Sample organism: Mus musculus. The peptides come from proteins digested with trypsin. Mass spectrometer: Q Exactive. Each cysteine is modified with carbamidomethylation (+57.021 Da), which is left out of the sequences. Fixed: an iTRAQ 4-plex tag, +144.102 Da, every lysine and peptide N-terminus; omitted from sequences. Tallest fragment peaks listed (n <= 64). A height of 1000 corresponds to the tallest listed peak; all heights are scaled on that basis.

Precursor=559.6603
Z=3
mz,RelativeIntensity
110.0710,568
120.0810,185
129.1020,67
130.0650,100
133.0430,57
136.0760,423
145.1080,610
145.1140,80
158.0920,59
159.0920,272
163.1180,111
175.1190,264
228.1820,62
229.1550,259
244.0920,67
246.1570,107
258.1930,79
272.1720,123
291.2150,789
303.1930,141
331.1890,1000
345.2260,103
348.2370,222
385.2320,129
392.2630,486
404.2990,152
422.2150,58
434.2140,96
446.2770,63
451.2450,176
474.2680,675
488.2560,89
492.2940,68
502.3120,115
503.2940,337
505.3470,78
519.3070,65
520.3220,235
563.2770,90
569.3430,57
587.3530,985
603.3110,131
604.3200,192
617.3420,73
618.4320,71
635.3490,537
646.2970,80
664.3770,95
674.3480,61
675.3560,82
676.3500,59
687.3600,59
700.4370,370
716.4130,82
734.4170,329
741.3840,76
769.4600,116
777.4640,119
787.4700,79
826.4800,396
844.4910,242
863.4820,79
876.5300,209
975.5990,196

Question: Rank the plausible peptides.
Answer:
* TVELLSGVVDQTK | very strong, 99%

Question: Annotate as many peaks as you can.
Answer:
ion	m/z
b4+	587.3530
y1+	291.2150
b3+	474.2680
whole tag	145.1080
y4+	635.3490
y2+	392.2630
b7-H2O+	826.4800
b5+	700.4370
y3-NH3+	503.2940
y5+	734.4170
b7+	844.4910
y3+	520.3220
b6-H2O+	769.4600
y3-H2O+	502.3120
b1+	246.1570
b2+	345.2260
y12++	716.4130
b6+	787.4700
y4-H2O+	617.3420
internal-DQ	244.0920
a3+	446.2770
b4-H2O+	569.3430

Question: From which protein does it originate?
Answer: Electrogenic aspartate/glutamate antiporter SLC25A13, mitochondrial (Slc25a13, Q9QXX4), residues 57 to 69.

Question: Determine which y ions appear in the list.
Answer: y1, y2, y3, y4, y5 and y12.